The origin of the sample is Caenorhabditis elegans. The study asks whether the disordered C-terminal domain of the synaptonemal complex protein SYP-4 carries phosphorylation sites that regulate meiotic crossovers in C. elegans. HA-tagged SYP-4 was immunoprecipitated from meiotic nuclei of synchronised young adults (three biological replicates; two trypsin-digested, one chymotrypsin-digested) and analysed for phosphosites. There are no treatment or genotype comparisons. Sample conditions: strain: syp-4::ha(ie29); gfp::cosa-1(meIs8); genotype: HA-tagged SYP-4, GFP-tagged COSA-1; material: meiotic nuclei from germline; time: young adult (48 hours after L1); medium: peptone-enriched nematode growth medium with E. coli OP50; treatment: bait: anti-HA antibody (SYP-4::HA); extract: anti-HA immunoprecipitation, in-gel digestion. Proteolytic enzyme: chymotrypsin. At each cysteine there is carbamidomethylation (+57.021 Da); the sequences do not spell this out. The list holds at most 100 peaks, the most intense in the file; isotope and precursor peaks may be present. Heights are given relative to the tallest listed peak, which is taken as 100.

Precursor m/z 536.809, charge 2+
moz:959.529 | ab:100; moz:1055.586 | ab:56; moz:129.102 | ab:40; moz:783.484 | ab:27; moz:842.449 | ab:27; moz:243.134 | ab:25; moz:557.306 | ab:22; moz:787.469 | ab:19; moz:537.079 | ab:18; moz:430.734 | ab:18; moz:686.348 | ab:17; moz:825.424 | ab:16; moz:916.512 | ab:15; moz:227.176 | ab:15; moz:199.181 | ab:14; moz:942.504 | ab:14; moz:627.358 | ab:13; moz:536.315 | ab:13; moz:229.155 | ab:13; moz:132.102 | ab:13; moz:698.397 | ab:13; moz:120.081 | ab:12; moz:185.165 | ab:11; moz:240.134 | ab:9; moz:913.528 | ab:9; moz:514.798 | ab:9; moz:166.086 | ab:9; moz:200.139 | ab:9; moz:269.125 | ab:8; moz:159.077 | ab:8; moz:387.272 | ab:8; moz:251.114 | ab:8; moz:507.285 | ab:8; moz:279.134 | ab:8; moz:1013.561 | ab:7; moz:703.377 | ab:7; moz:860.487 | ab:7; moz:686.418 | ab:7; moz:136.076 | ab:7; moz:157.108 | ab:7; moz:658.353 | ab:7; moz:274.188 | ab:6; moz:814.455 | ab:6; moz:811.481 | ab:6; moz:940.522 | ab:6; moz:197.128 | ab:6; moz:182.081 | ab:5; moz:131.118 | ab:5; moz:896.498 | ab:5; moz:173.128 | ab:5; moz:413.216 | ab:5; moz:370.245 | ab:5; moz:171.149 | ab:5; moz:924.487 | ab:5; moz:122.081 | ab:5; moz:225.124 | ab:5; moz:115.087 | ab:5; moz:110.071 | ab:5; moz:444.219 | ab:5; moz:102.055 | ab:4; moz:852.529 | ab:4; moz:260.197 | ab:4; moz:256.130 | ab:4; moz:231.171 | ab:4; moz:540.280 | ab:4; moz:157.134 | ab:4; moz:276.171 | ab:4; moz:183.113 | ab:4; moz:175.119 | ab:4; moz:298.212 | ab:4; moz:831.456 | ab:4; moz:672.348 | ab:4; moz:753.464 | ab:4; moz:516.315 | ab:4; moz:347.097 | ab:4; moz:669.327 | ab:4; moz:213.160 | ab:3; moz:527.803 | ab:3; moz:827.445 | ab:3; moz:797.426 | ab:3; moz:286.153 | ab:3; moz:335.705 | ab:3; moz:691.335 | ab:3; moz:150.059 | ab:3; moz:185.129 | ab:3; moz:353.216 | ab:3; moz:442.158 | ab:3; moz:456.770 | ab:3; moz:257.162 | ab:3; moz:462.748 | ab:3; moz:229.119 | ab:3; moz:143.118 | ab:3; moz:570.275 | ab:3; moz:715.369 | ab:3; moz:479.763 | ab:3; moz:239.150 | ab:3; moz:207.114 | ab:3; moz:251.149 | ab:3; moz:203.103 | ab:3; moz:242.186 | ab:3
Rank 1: RETGLERVL [firm]
Share of listed intensity explained: 24% | Bond coverage: 8 of 8 | Protein match: Very long-chain specific acyl-CoA dehydrogenase, mitochondrial (acdh-12, Q19057) | Residues: 412-420 | Protein's organism: Caenorhabditis elegans | Observed mass: 1071.603 Da | Residues the ladder does not order: none
Annotated peaks: 102.055 is immonium E; 132.102 is y1; 213.160 is y2-H2O; 231.171 is y2; 269.125 is b2-NH3; 286.153 is b2; 370.245 is y3-NH3; 387.272 is y3; 413.216 is b7-NH3^2+; 444.219 is b4; 462.748 is b8-NH3^2+; 516.315 is y4; 527.803 is precursor-H2O^2+; 540.280 is b5-NH3; 557.306 is b5; 658.353 is a6; 669.327 is b6-NH3; 686.348 is b6; 686.418 is y6; 787.469 is y7; 814.455 is a7; 825.424 is b7-NH3; 842.449 is b7; 916.512 is y8; 924.487 is b8-NH3